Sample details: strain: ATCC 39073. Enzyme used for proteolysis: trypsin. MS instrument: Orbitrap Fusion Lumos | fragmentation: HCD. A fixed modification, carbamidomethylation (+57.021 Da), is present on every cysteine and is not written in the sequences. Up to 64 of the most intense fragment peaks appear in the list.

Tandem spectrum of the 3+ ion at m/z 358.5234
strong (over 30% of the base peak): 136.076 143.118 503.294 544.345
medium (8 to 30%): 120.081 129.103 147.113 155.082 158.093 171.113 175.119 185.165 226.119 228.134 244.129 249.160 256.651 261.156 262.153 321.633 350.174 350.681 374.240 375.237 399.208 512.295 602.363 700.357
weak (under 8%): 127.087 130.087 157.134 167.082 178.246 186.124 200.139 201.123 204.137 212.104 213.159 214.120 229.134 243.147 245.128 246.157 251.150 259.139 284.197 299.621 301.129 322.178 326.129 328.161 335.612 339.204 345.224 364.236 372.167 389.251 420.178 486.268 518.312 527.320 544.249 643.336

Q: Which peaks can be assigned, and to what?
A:
175.119  y1 +R
262.153  y2 +S
375.237  y3 +L
512.295  y4 +H
256.651  y4 2+
643.336  y5 +M
700.357  y6 +G
350.681  y6 2+
399.208  y7 2+ +P
350.174  b6 2+
158.093  y1-NH3
245.128  y2-NH3
249.160  a2
326.129  internal GMH
136.076  immonium Y

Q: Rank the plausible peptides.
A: YLPGMHLSR
P(correct): 99%
Next best: none in contention

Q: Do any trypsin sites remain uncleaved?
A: None present.

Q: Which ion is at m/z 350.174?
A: The signal at m/z 350.174 is annotated b6 2+: the first 6 residues (YLPGMH), charge 2+.

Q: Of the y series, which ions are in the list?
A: y1, y2, y3, y4, y5, y6 and y7.